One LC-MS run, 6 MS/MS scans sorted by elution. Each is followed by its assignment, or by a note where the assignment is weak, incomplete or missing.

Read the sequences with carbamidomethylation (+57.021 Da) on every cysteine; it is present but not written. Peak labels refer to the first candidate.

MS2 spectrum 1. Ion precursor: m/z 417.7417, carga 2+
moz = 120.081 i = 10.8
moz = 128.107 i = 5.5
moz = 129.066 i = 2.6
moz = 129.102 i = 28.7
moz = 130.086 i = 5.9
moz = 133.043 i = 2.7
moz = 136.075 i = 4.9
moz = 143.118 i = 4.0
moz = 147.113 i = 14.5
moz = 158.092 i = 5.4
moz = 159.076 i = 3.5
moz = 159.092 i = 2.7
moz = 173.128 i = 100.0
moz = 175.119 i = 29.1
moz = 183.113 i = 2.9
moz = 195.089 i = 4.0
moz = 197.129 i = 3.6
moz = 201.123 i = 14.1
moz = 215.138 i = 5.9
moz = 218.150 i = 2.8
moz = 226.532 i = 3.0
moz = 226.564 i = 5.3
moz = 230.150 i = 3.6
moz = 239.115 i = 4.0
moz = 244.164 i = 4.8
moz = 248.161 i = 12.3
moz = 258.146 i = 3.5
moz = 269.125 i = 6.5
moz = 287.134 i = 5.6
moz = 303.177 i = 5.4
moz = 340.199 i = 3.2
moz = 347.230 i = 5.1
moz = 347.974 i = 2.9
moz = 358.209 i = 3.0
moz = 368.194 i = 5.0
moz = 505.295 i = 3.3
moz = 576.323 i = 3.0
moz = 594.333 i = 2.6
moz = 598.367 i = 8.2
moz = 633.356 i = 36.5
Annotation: 147.113 [y(1) +K]; 248.161 [y(2) +T]; 347.230 [y(3) +V]; 505.295 [y(5) +GT]; 633.356 [y(7) +GA]; 201.123 [b(2) +TV]; 258.146 [b(3) +G]; 129.102 [y(1)-H2O]; 130.086 [y(1)-NH3]; 183.113 [b(2)-H2O]; 368.194 [b(5)-H2O]; 173.128 [a(2)]; 230.150 [a(3)]; 129.066 [GA internal]; 159.076 [GT internal]; 287.134 [GAGT internal]
Likeliest peptide: TVGAGTVTK picked at isotope +1, probability 99%

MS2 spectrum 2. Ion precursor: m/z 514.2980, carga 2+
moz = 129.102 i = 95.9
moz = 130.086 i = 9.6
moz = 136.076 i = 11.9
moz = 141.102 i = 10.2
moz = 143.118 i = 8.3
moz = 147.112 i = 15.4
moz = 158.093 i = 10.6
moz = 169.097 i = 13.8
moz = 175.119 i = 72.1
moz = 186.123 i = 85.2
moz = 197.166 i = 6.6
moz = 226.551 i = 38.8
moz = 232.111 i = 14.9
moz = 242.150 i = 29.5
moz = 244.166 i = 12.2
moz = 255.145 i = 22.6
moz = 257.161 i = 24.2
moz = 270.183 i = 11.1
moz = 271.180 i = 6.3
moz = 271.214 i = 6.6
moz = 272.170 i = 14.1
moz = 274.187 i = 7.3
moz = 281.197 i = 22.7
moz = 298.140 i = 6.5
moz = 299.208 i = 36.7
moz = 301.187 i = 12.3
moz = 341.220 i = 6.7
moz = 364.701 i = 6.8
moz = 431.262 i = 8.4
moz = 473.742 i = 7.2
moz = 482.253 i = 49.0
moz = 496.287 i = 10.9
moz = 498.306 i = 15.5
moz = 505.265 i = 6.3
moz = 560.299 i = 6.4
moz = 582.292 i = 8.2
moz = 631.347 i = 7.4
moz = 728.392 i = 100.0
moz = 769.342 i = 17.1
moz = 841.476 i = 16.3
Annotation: 147.112 [y(1) +K]; 431.262 [y(4) +QGV]; 560.299 [y(5) +E]; 631.347 [y(6) +A]; 728.392 [y(7) +P]; 364.701 [y(7)^2]; 841.476 [y(8) +I]; 186.123 [b(2) +GK]; 299.208 [b(3) +I]; 129.102 [y(1)-H2O]; 130.086 [y(1)-NH3]; 169.097 [b(2)-NH3]; 281.197 [b(3)-H2O]; 271.214 [a(3)]; 298.140 [PAE internal]
Likeliest peptide: GKIPAEQGVK picked at isotope +1, probability 90%

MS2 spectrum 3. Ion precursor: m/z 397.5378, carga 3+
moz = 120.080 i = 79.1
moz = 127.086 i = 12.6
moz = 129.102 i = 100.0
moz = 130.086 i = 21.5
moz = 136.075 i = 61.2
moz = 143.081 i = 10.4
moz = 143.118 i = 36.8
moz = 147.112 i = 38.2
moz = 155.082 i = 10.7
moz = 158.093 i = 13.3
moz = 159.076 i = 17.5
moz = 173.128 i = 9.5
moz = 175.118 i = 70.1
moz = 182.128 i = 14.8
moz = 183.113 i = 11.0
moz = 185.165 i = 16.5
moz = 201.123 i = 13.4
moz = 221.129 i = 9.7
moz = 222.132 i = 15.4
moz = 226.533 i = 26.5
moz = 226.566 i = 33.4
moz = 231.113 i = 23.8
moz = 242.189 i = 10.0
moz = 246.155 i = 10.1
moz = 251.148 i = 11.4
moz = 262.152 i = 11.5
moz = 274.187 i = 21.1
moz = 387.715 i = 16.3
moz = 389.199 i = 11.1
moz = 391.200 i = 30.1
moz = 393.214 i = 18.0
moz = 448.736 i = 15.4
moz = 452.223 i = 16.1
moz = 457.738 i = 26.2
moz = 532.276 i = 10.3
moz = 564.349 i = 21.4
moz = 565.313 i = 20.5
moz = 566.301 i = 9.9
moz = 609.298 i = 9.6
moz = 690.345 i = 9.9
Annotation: 175.118 [y(1) +R]; 274.187 [y(2) +V]; 393.214 [y(6)^2]; 457.738 [y(7)^2 +E]; 158.093 [y(1)-NH3]; 448.736 [y(7)-H2O^2]; 391.200 [parent-H2O^3]; 120.080 [imm F]
Likeliest peptide: QFEERPEVR picked at isotope +1, probability 98%

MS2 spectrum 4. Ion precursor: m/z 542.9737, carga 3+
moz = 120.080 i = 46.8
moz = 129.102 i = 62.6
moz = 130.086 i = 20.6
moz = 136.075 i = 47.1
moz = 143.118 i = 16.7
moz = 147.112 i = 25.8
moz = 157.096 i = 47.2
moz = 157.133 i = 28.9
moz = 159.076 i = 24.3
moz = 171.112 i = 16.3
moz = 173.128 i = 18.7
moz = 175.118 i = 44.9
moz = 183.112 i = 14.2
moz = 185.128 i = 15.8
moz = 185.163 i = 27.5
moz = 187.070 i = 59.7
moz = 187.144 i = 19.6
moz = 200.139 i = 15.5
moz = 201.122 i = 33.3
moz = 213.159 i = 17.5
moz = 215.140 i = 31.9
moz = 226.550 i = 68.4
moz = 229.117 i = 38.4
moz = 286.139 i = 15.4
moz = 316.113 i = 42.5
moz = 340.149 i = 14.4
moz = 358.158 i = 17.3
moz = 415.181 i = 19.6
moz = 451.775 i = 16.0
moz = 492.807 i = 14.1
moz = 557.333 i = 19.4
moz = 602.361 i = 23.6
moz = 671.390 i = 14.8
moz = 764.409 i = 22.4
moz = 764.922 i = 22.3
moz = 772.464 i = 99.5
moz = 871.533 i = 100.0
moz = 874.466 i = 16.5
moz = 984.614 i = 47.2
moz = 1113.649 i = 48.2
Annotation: 147.112 [y(1) +K]; 602.361 [y(5)]; 772.464 [y(7) +GI]; 871.533 [y(8) +V]; 984.614 [y(9) +I]; 492.807 [y(9)^2]; 1113.649 [y(10) +E]; 557.333 [y(10)^2]; 671.390 [y(12)^2 +EV]; 157.096 [b(2) +VG]; 286.139 [b(3) +E]; 415.181 [b(4) +E]; 130.086 [y(1)-NH3]; 129.102 [a(2)]; 143.118 [GI-CO internal]; 159.076 [GE-CO internal]; 171.112 [GI internal]; 185.163 [IV-CO internal]; 187.070 [GE internal]; 201.122 [EV-CO internal]; 213.159 [IV internal]; 229.117 [EV internal]; 316.113 [GEE internal]; 340.149 [EEV-H2O internal]; 358.158 [EEV internal]
Likeliest peptide: VGEEVEIVGIR[Methyl]PTSK, probability 85%

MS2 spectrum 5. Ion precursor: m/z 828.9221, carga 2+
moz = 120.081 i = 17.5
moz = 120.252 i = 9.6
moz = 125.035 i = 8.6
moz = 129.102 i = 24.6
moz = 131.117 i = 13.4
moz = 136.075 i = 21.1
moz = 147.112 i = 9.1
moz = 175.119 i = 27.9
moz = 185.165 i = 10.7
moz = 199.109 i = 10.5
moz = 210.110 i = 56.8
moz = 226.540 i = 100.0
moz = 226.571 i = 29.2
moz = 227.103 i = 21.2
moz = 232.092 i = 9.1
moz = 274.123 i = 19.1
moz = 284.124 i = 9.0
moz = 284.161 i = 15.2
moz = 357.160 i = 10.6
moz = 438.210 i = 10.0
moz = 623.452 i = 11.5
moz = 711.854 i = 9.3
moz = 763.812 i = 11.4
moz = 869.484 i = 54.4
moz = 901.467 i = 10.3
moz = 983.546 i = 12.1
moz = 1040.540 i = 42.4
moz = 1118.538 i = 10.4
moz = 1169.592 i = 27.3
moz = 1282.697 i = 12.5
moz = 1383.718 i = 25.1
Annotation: no assignments
Likeliest peptide: no confident match

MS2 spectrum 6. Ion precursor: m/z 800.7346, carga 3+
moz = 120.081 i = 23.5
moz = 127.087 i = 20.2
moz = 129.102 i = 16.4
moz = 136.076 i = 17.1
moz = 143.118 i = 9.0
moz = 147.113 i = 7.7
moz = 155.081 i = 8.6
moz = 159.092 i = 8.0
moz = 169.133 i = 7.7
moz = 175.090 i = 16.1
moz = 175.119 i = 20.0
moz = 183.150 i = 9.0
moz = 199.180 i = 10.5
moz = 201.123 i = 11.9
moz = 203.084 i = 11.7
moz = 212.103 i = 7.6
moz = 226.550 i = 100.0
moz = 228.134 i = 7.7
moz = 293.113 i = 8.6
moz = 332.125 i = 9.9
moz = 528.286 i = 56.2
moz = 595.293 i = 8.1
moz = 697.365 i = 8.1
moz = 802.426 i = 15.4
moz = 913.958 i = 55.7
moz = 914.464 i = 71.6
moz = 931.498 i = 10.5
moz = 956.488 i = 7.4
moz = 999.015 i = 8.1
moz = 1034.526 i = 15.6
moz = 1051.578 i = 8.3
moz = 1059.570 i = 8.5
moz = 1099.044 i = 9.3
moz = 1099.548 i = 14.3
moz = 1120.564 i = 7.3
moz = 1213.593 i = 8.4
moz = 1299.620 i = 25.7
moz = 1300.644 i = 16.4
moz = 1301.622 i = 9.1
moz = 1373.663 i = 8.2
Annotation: 175.119 [y(1) +R]; 528.286 [y(5)]; 595.293 [y(10)^2]; 913.958 [y(16)^2]; 999.015 [y(18)^2 +GI]; 1034.526 [y(19)^2 +A]; 1099.044 [y(20)^2 +E]; 203.084 [b(2) +AM]; 332.125 [b(3) +E]; 175.090 [a(2)]; 120.081 [imm F]; 914.464 [y(16)^2 isotope]; 1099.548 [y(20)^2 isotope]
Likeliest peptide: AMEAGIPVINVDREFNDPNAAR picked at isotope +1, probability 90%

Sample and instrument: enzyme=trypsin. Run on Orbitrap Exploris 480, fragmented with HCD.